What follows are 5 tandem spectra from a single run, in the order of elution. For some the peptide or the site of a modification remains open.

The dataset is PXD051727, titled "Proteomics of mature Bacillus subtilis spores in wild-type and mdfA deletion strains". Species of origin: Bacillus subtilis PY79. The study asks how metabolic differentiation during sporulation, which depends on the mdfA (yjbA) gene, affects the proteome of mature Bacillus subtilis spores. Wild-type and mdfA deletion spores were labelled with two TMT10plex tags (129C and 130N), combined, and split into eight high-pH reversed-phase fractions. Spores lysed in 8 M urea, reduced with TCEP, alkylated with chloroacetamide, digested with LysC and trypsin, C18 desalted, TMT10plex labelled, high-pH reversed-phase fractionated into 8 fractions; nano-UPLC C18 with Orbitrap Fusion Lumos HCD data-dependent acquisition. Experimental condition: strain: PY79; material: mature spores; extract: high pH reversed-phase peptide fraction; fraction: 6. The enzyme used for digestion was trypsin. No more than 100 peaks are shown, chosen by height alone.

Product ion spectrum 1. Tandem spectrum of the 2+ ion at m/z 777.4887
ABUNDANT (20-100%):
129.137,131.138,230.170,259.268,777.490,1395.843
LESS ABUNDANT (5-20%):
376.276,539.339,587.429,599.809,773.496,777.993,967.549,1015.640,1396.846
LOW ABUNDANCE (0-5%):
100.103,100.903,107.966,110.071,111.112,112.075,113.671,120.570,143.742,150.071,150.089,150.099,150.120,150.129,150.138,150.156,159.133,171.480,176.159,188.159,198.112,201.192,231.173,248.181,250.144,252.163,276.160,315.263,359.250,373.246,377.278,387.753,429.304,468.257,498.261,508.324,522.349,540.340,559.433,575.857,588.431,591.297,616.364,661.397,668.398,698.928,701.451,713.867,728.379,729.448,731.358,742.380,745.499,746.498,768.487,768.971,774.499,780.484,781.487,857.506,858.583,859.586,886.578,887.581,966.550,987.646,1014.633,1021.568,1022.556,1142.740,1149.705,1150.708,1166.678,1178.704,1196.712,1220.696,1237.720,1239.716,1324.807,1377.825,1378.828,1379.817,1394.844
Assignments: tag reporter at 129.137 | tag reporter at 131.138 | intact tag at 230.170 | intact tag M+1 at 231.173 | y1-NH3 at 359.250 | y1 at 376.276 | y1 M+1 at 377.278 | y2 at 539.339 | y2 M+1 at 540.340 | a1 at 559.433 | b1 at 587.429 | b1 M+1 at 588.431 | a3 at 745.499 | a3 M+1 at 746.498 | b3 at 773.496 | b3 M+1 at 774.499 | y4 at 780.484 | y4 M+1 at 781.487 | a4 at 858.583 | a4 M+1 at 859.586 | b4 at 886.578 | b4 M+1 at 887.581 | y6 at 966.550 | y6 M+1 at 967.549 | b5 at 1014.633 | b5 M+1 at 1015.640
Possible identities:
* [TMT6plex]-K[TMT6plex]GELQYK[TMT6plex] isolated at M+1 [weak, 50%]

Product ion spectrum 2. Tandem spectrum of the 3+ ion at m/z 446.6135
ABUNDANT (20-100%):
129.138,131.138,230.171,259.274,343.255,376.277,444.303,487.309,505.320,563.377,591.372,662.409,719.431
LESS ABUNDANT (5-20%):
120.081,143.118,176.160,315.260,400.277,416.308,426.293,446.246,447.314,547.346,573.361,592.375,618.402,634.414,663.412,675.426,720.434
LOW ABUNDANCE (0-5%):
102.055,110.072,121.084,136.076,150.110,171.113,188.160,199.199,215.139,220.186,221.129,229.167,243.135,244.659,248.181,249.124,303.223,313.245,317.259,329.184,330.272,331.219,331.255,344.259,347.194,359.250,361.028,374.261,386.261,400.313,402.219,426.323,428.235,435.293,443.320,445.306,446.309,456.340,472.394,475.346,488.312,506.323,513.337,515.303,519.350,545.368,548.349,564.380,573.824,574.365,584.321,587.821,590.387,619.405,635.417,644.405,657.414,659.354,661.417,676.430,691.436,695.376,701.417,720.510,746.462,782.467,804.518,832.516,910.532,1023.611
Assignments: imm(E) at 102.055 | imm(F) at 120.081 | imm(F) M+1 at 121.084 | tag reporter at 129.138 | tag reporter at 131.138 | int(GI-CO) at 143.118 | int(GI) at 171.113 | int(IE-CO) at 215.139 | int(TF-CO) at 221.129 | intact tag at 230.171 | int(IE) at 243.135 | int(TF) at 249.124 | a1 at 315.260 | b1 at 343.255 | b1 M+1 at 344.259 | y1-NH3 at 359.250 | y1 at 376.277 | a2 at 416.308 | b2-H2O at 426.293 | b2 at 444.303 | b2 M+1 at 445.306 | b2 M+2 at 446.309 | y2-H2O at 487.309 | y2-H2O M+1 at 488.312 | y2 at 505.320 | y2 M+1 at 506.323 | a3 at 563.377 | a3 M+1 at 564.380 | b3-H2O at 573.361 | b3-H2O M+1 at 574.365 | b3 at 591.372 | b3 M+1 at 592.375 | y3 at 618.402 | y3 M+1 at 619.405 | a4 at 634.414 | a4 M+1 at 635.417 | b4-H2O at 644.405 | y4-H2O at 657.414 | b4 at 662.409 | b4 M+1 at 663.412 | y4 at 675.426 | y4 M+1 at 676.430 | a5 at 691.436 | b5-H2O at 701.417 | b5 at 719.431 | b5 M+1 at 720.434 | y5 at 746.462 | a6 at 804.518 | b6 at 832.516
Possible identities:
* [TMT6plex]-LTFAGIEK[TMT6plex] isolated at M+1 [very strong, 99%]
Elemental formula: C57[13C]8H107N11[15N]2O16; Explained intensity: 80%; Protein match: Dihydrolipoyllysine-residue succinyltransferase component of 2-oxoglutarate dehydrogenase complex (odhB, P16263); Species: Bacillus subtilis

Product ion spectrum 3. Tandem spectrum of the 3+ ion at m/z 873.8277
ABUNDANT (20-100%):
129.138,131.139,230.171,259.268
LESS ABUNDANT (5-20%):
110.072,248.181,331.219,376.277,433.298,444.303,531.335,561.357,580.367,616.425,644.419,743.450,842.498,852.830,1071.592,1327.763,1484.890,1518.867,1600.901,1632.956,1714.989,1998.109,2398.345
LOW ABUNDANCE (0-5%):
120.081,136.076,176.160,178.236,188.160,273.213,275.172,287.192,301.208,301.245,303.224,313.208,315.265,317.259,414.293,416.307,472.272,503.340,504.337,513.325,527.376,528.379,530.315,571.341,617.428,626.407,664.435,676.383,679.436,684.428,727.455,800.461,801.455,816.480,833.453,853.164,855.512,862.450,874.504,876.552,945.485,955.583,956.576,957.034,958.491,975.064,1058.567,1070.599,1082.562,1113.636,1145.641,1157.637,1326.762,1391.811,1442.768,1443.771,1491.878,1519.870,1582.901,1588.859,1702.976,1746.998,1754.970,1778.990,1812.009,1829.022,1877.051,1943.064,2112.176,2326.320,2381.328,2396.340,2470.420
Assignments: imm(F) at 120.081 | tag reporter at 129.138 | tag reporter at 131.139 | imm(Y) at 136.076 | intact tag at 230.171 | a1 at 303.224 | b1 at 331.219 | y1 at 376.277 | a2 at 416.307 | y2 at 433.298 | b2 at 444.303 | a3 at 503.340 | b3-H2O at 513.325 | int(N[Deamidated]GK[TMT6plex]) at 530.315 | b3 at 531.335 | y3 at 580.367 | a4 at 616.425 | a4 M+1 at 617.428 | b4-H2O at 626.407 | b4 at 644.419 | y4 at 679.436 | b5-CH4SO at 727.455 | y10++ at 800.461 | y5 at 842.498 | b6-CH4SO at 855.512 | y6 at 955.583 | b8-CH4SO at 1071.592 | y9 at 1484.890 | y10-NH3 at 1582.901 | b11-CH4SO at 1600.901 | y12-NH3 at 1812.009 | y12 at 1829.022 | b13-CH4SO at 1877.051 | y15-CH4SO at 2112.176
Possible identities:
* [TMT6plex]-TISIM[Oxidation]QTN[Deamidated]GK[TMT6plex]DIYVFGK[TMT6plex] [strong, 90%]
Elemental formula: C110[13C]12H198N23[15N]3O34S; Mass error: +0.6 ppm; Explained intensity: 47%; Protein match: Iron(3+)-hydroxamate-binding protein FhuD (fhuD, P37580); Species: Bacillus subtilis

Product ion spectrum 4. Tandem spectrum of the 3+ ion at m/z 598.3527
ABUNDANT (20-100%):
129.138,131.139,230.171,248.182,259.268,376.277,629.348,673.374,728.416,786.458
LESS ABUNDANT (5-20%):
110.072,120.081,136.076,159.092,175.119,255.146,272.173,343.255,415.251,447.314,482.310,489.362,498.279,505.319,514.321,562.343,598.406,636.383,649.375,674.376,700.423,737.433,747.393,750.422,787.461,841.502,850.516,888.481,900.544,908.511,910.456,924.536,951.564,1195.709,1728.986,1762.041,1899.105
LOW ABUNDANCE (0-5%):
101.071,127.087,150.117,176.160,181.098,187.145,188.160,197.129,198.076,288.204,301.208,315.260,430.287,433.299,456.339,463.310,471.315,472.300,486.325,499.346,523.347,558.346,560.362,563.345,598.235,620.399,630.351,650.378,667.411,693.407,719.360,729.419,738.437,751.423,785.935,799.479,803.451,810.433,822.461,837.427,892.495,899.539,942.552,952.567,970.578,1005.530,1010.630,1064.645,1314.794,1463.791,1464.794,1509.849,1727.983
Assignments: imm(Q) at 101.071 | tag reporter at 129.138 | tag reporter at 131.139 | intact tag at 230.171 | y1 at 376.277 | b2 at 430.287 | y2 at 505.319 | b3 at 558.346 | y3 at 562.343 | y3 M+1 at 563.345 | y4 at 649.375 | y4 M+1 at 650.378 | b4 at 673.374 | b4 M+1 at 674.376 | y5 at 750.422 | y5 M+1 at 751.423 | b5 at 786.458 | b5 M+1 at 787.461 | y6-H2O at 803.451 | y7 at 892.495 | b6 at 899.539 | b6 M+1 at 900.544 | b7 at 970.578
Possible identities:
* [TMT6plex]-SIQDLIAATSGEK[TMT6plex] isolated at M+2 [very strong, 98%]
Elemental formula: C72[13C]8H137N17[15N]2O26; Explained intensity: 33%; Protein match: Branched-chain amino acid permease BcaP (bcaP, O07576); Species: Bacillus subtilis

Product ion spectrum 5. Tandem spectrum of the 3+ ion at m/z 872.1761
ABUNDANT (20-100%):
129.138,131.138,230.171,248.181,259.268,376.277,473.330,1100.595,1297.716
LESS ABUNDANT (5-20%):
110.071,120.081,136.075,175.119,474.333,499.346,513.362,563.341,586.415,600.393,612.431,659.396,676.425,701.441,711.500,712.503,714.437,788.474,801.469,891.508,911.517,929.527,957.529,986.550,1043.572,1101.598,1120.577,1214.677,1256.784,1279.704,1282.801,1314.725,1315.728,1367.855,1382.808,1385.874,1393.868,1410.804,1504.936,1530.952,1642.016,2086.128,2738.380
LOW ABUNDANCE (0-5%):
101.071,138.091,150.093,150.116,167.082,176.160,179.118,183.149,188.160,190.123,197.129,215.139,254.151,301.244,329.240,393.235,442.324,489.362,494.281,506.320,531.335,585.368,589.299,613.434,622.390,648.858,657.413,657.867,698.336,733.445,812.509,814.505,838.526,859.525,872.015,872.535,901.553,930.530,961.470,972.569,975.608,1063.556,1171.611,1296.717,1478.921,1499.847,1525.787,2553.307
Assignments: imm(Q) at 101.071 | tag reporter at 129.138 | tag reporter at 131.138 | intact tag at 230.171 | y1 at 376.277 | y2 at 473.330 | y2 M+1 at 474.333 | b3 at 499.346 | y3 at 586.415 | b4 at 600.393 | b5 at 657.413 | y4 at 701.441 | b6 at 714.437 | y5 at 788.474 | b7 at 801.469 | y6 at 901.553 | b8-H2O at 911.517 | b8 at 929.527 | b8 M+1 at 930.530 | b9 at 986.550 | b10 at 1043.572 | b11 at 1100.595 | b11 M+1 at 1101.598 | b13-H2O at 1296.717 | b13-H2O M+1 at 1297.716 | b13 at 1314.725 | b13 M+1 at 1315.728 | y12-NH3 at 1382.808
Possible identities:
* [TMT6plex]-IGVTGGSQGGGLTIAAAALSDIPK[TMT6plex] isolated at M+2 [very strong, 99%]
Elemental formula: C109[13C]8H200N28[15N]2O36; Explained intensity: 44%; Protein match: Cephalosporin-C deacetylase (cah, P94388); Species: Bacillus subtilis